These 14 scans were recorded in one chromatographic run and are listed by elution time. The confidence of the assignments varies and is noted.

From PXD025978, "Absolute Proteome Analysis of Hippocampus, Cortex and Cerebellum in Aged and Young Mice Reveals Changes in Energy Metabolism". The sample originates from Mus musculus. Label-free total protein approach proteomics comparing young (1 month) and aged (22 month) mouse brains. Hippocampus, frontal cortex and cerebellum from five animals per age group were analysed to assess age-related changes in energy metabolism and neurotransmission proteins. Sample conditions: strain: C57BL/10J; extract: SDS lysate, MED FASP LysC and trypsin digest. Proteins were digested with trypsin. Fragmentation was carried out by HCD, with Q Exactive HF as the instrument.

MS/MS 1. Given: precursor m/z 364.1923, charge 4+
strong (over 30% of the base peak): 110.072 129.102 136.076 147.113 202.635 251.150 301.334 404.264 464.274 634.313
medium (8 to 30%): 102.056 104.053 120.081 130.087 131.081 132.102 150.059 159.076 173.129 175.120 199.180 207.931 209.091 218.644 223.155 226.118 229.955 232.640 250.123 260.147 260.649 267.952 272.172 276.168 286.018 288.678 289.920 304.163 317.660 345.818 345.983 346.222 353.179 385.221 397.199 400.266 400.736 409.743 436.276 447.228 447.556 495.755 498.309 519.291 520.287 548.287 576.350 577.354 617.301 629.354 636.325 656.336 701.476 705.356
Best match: LLRDYSADDTRK isolated at M+1 99%
Ions assigned: 147.113: y1 +K, 404.264: y3 +TR, 202.635: y3^2+, 519.291: y4 +D, 260.147: y4^2+, 634.313: y5 +D, 317.660: y5^2+, 705.356: y6 +A, 353.179: y6^2+, 447.228: y11^3+, 498.309: b4, 129.102: y1-H2O, 130.087: y1-NH3, 617.301: y5-NH3, 199.180: a2, 385.221: internal-LRD, 548.287: internal-LRDY, 136.076: immonium Y, 260.649: y4^2+ M+1

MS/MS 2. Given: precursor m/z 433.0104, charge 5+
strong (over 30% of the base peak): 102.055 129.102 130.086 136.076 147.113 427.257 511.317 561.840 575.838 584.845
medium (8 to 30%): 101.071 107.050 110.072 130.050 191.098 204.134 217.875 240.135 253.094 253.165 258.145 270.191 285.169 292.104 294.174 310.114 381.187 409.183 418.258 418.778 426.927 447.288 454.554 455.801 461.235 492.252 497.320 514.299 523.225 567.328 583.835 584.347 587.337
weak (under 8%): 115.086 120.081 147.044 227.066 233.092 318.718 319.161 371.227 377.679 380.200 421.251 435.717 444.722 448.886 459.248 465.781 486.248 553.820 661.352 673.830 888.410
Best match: HDGVNYIRTSEEGDFRHK isolated at M+1 99%
Ions assigned: 147.113: y1 +K, 587.337: y4 +FRH, 294.174: y4^2+, 380.200: y6^2+ +GD, 444.722: y7^2+ +E, 454.554: y11^3+, 492.252: y12^3+ +I, 253.094: b2 +HD, 310.114: b3 +G, 409.183: b4 +V, 523.225: b5 +N, 319.161: b8^3+ +YIR, 129.102: y1-H2O, 130.086: y1-NH3, 435.717: y7-H2O^2+, 292.104: b3-H2O, 381.187: a4, 102.055: immonium E, 110.072: immonium H, 120.081: immonium F, 136.076: immonium Y

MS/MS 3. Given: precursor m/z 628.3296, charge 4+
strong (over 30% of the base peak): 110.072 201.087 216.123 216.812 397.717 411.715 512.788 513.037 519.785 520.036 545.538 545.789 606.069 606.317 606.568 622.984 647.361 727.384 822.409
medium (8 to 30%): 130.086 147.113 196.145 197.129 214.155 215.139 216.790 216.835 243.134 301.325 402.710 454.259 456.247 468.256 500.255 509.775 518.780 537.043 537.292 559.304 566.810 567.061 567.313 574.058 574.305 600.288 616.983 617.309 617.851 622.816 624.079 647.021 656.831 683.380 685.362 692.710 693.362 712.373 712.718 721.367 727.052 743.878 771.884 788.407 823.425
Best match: IERQGTHITVVAHSRPVGHCLEA 90%
Ions assigned: 788.407: y15^2+, 243.134: b2 +IE, 685.362: b6, 411.715: b7^2+ +H, 468.256: b8^2+ +I, 518.780: b9^2+ +T, 617.851: b11^2+ +VV, 647.021: b18^3+, 692.710: b19^3+ +H, 727.052: b20^3+ +C, 201.087: y2-H2O, 402.710: b7-H2O^2+, 509.775: b9-H2O^2+, 559.304: b10-H2O^2+, 215.139: a2, 624.079: precursor-NH3^4+, 110.072: immonium H, 647.361: b18^3+ M+1, 727.384: b20^3+ M+1

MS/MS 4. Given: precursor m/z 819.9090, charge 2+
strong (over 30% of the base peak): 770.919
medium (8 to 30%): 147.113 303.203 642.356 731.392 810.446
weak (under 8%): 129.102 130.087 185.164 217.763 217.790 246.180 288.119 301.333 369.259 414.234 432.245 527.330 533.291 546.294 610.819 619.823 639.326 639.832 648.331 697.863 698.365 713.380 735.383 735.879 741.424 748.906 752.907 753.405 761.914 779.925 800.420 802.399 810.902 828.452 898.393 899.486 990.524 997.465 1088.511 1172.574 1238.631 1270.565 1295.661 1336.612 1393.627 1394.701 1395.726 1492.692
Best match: VIRSADVS(ph)PTTEGVK 98%
Ions assigned: 147.113: y1 +K, 246.180: y2 +V, 303.203: y3 +G, 432.245: y4 +E, 533.291: y5 +T, 731.392: y7 +PT, 898.393: y8 +S(ph), 997.465: y9 +V, 1270.565: y12 +SAD, 369.259: b3 +VIR, 527.330: b5 +SA, 642.356: b6 +D, 741.424: b7 +V, 1336.612: b12, 1393.627: b13 +G, 1492.692: b14 +V, 129.102: y1-H2O, 130.087: y1-NH3, 414.234: y4-H2O, 713.380: y7-H2O, 800.420: y8-H3PO4, 899.486: y9-H3PO4, 1172.574: y12-H3PO4, 810.446: b8-H3PO4, 1088.511: b10-H2O, 1238.631: b12-H3PO4, 619.823: b12-H3PO4^2+, 1295.661: b13-H3PO4, 648.331: b13-H3PO4^2+, 697.863: b14-H3PO4^2+, 185.164: a2, 770.919: precursor-H3PO4^2+, 810.902: precursor-H2O^2+, 288.119: internal-TEG, 698.365: b14-H3PO4^2+ M+1

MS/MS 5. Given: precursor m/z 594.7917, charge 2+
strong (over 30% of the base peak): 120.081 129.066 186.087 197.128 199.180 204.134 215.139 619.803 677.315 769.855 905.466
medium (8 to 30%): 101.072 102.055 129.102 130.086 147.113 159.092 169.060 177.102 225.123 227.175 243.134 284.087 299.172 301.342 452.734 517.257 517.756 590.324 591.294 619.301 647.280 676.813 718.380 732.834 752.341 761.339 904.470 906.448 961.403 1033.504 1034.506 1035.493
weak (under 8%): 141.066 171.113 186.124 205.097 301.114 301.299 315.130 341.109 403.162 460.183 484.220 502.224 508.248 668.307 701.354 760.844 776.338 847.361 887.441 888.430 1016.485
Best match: LINAEYACYK isolated at M+1 90%
Ions assigned: 147.113: y1 +K, 484.220: y4 +ACY, 647.280: y5 +Y, 847.361: y7 +AE, 961.403: y8 +N, 227.175: b2 +LI, 129.102: y1-H2O, 130.086: y1-NH3, 199.180: a2, 102.055: immonium E

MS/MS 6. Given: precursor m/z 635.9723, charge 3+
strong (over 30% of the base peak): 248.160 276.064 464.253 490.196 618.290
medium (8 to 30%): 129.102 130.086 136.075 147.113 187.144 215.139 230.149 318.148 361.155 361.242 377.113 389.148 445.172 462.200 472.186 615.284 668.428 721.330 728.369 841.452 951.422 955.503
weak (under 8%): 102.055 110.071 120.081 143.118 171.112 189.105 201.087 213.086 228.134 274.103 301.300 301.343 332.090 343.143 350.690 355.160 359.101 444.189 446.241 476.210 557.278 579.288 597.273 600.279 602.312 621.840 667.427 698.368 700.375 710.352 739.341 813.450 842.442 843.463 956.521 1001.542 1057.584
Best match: ENRQSIINPDW(ox)NFEK 35%
Ions assigned: 147.113: y1 +K, 739.341: y5, 951.422: y7 +PD, 476.210: y7^2+, 615.284: b5, 728.369: b6 +I, 841.452: b7 +I, 955.503: b8 +N, 129.102: y1-H2O, 130.086: y1-NH3, 721.330: y5-H2O, 597.273: b5-H2O, 710.352: b6-H2O, 102.055: a1, 700.375: a6, 120.081: immonium F

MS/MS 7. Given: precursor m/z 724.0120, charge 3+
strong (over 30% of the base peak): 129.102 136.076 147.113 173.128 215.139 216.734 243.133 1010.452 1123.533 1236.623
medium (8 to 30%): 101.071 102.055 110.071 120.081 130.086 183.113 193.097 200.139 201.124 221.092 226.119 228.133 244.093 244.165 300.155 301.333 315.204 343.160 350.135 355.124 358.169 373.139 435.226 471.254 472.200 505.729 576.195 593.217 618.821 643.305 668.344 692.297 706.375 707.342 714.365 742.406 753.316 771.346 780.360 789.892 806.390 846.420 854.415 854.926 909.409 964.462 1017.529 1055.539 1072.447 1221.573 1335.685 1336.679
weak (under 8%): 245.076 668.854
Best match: IEGYEDQVLITEHGDLGN(-nh3)GK 70%
Ions assigned: 147.113: y1 +K, 358.169: y4 +GN(-nh3)G, 471.254: y5 +L, 643.305: y7 +GD, 780.360: y8 +H, 909.409: y9 +E, 1010.452: y10 +T, 505.729: y10^2+, 1123.533: y11 +I, 1236.623: y12 +L, 618.821: y12^2+, 1335.685: y13 +V, 668.344: y13^2+, 789.892: y15^2+ +DQ, 854.415: y16^2+ +E, 964.462: y18^2+ +GY, 243.133: b2 +IE, 300.155: b3 +G, 129.102: y1-H2O, 130.086: y1-NH3, 215.139: a2, 193.097: internal-GY-CO, 200.139: internal-QV-CO, 221.092: internal-GY, 228.133: internal-QV, 244.093: internal-DQ, 245.076: internal-ED, 343.160: internal-DQV, 350.135: internal-EGY, 472.200: internal-EDQV, 101.071: immonium Q, 102.055: immonium E, 110.071: immonium H, 136.076: immonium Y, 1336.679: y13 M+1

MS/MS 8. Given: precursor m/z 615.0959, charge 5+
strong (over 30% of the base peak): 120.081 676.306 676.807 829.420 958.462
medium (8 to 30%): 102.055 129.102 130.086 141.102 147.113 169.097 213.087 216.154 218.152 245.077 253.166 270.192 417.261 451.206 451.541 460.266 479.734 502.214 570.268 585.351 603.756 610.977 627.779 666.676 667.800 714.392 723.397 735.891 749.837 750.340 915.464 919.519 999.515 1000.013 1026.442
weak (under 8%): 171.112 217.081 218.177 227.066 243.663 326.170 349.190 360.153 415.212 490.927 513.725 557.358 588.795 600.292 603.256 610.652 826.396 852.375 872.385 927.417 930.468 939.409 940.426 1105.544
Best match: VASASGGSCDAPAPAPFN(deam)HRPGRPYCPFIK 55%
Ions assigned: 147.113: y1 +K, 735.891: y12^2+, 490.927: y12^3+, 915.464: y15^2+ +PFN(deam), 610.652: y15^3+, 999.515: y17^2+ +PA, 666.676: y17^3+, 171.112: b2 +VA, 129.102: y1-H2O, 130.086: y1-NH3, 939.409: b20-NH3^2+, 120.081: immonium F, 1000.013: y17^2+ M+1

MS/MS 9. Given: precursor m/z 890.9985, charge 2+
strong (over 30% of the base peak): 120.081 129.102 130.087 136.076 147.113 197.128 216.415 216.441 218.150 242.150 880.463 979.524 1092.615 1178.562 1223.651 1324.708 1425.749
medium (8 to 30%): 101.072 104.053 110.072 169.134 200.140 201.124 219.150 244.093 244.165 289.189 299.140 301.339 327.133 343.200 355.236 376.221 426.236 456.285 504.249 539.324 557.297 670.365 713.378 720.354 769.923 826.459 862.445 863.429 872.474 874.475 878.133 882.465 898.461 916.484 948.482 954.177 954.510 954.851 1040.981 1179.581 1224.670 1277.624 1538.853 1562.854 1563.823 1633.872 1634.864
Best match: GAILTTMLVSRNFSAAK isolated at M+1 99%
Ions assigned: 147.113: y1 +K, 218.150: y2 +A, 289.189: y3 +A, 376.221: y4 +S, 880.463: y8, 979.524: y9 +V, 1092.615: y10 +L, 1223.651: y11 +M, 1324.708: y12 +T, 1425.749: y13 +T, 713.378: y13^2+, 1538.853: y14 +L, 769.923: y14^2+, 826.459: y15^2+ +I, 242.150: b3 +GAI, 355.236: b4 +L, 456.285: b5 +T, 1562.854: b15, 1633.872: b16 +A, 129.102: y1-H2O, 130.087: y1-NH3, 200.140: y2-H2O, 201.124: y2-NH3, 862.445: y8-H2O, 863.429: y8-NH3, 1634.864: y15-NH3, 539.324: b6-H2O, 670.365: b7-H2O, 101.072: a2, 104.053: immonium M, 120.081: immonium F

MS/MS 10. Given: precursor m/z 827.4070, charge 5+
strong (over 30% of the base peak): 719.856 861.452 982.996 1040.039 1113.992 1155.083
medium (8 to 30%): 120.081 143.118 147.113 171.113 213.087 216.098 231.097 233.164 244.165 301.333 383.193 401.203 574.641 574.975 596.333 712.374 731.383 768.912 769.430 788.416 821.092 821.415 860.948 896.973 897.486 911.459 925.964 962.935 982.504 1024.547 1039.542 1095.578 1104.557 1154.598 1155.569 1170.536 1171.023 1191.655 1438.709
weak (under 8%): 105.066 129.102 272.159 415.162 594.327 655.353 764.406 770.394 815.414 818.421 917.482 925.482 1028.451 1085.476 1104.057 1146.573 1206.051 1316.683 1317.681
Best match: LFPTRSHTVAAQGGINAALGNMEEDNWRWHFYDTVK isolated at M+1 90%
Ions assigned: 147.113: y1 +K, 962.935: y14^2+, 1028.451: y15^2+ +M, 1085.476: y16^2+ +N, 1113.992: y17^2+ +G, 1170.536: y18^2+ +L, 1206.051: y19^2+ +A, 655.353: b12^2+, 712.374: b14^2+ +GG, 768.912: b15^2+ +I, 861.452: b17^2+ +NA, 574.641: b17^3+, 896.973: b18^2+ +A, 1104.557: b22^2+, 129.102: y1-H2O, 1095.578: b22-H2O^2+, 233.164: a2, 272.159: internal-TVA, 120.081: immonium F, 574.975: b17^3+ M+1

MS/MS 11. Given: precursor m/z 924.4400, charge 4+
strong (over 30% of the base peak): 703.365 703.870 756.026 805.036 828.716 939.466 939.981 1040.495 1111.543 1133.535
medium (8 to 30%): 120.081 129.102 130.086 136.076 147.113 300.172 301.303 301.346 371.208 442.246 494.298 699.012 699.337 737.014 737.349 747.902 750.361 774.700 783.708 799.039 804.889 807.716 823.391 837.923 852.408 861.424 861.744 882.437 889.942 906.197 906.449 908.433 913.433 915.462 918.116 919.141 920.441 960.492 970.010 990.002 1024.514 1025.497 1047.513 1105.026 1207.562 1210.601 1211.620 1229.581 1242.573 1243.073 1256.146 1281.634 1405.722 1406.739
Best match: GDRAGVLAGHDNRVSCLGVTDDGM(ox)AVATGSWDSFLK isolated at M+1 90%
Ions assigned: 147.113: y1 +K, 494.298: y4 +SFL, 882.437: y7 +SWD, 939.466: y8 +G, 1040.495: y9 +T, 1111.543: y10 +A, 1210.601: y11 +V, 804.889: b16^2+, 861.424: b17^2+ +L, 889.942: b18^2+ +G, 990.002: b20^2+ +VT, 1047.513: b21^2+ +D, 1105.026: b22^2+ +D, 737.014: b22^3+, 1133.535: b23^2+ +G, 756.026: b23^3+, 805.036: b24^3+ +M(ox), 1242.573: b25^2+ +A, 828.716: b25^3+, 861.744: b26^3+ +V, 129.102: y1-H2O, 130.086: y1-NH3, 120.081: immonium F, 737.349: b22^3+ M+1, 1243.073: b25^2+ M+1

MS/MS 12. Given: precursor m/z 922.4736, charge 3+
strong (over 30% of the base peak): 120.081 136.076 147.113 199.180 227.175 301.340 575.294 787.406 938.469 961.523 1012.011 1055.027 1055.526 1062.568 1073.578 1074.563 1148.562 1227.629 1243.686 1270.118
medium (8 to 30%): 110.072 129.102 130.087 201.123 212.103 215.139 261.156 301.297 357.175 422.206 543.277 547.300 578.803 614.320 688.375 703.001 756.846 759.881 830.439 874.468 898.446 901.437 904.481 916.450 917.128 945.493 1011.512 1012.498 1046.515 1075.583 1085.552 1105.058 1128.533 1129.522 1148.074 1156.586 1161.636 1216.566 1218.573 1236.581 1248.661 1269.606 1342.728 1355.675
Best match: LLGDASVSFTDN(deam)CVVGIQANTERINK 55% or LLGDASVSFTDNCVVGIQANTERINK isolated at M+1 35%
Ions assigned, taking the likeliest candidate: 147.113: y1 +K, 261.156: y2 +N, 874.468: y7, 945.493: y8 +A, 1073.578: y9 +Q, 1243.686: y11 +GI, 1342.728: y12 +V, 830.439: y15^2+ +N(deam)CV, 938.469: y17^2+ +TD, 1012.011: y18^2+ +F, 1055.526: y19^2+ +S, 1105.058: y20^2+ +V, 1148.562: y21^2+ +S, 1270.118: y24^2+ +GDA, 227.175: b2 +LL, 129.102: y1-H2O, 130.087: y1-NH3, 1046.515: y19-H2O^2+, 199.180: a2, 916.450: precursor-H2O^3+, 120.081: immonium F

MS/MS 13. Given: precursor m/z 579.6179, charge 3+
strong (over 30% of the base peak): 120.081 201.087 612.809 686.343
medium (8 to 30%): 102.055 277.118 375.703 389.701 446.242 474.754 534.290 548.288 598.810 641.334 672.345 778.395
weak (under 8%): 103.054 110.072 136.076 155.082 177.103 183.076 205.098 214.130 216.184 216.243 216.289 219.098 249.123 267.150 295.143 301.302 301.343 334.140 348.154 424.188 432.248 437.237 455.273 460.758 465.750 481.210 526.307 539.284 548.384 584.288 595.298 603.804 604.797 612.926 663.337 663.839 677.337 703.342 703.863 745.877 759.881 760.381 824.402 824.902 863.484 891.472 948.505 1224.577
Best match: GRQLADHLGFEFFEA 99%
Ions assigned: 219.098: y2 +EA, 214.130: b2 +GR, 455.273: b4 +QL, 526.307: b5 +A, 641.334: b6 +D, 778.395: b7 +H, 389.701: b7^2+, 891.472: b8 +L, 446.242: b8^2+, 948.505: b9 +G, 474.754: b9^2+, 548.288: b10^2+ +F, 612.809: b11^2+ +E, 686.343: b12^2+ +F, 759.881: b13^2+ +F, 824.402: b14^2+ +E, 201.087: y2-H2O, 348.154: y3-H2O, 760.381: b7-H2O, 437.237: b8-H2O^2+, 465.750: b9-H2O^2+, 539.284: b10-H2O^2+, 603.804: b11-H2O^2+, 677.337: b12-H2O^2+, 863.484: a8, 177.103: internal-GF-CO, 205.098: internal-GF, 249.123: internal-FE-CO, 267.150: internal-FF-CO, 277.118: internal-FE, 295.143: internal-FF, 334.140: internal-GFE, 424.188: internal-FEF, 481.210: internal-GFEF, 102.055: immonium E, 110.072: immonium H, 120.081: immonium F, 824.902: b14^2+ M+1

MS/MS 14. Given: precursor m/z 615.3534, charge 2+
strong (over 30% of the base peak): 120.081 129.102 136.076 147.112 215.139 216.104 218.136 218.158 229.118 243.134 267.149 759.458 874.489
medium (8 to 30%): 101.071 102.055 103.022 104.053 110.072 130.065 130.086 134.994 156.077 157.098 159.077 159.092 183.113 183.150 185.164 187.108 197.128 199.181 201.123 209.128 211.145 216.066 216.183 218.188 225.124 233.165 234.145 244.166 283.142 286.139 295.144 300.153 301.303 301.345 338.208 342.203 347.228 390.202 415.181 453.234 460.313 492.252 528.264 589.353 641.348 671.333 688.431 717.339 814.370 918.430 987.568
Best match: ELLDAVEILSK 99%
Ions assigned: 147.112: y1 +K, 234.145: y2 +S, 347.228: y3 +L, 460.313: y4 +I, 589.353: y5 +E, 688.431: y6 +V, 759.458: y7 +A, 874.489: y8 +D, 987.568: y9 +L, 243.134: b2 +EL, 641.348: b6, 129.102: y1-H2O, 130.086: y1-NH3, 225.124: b2-H2O, 338.208: b3-H2O, 453.234: b4-H2O, 102.055: a1, 215.139: a2, 286.139: internal-DAV, 300.153: internal-LDA, 342.203: internal-LLD, 415.181: internal-DAVE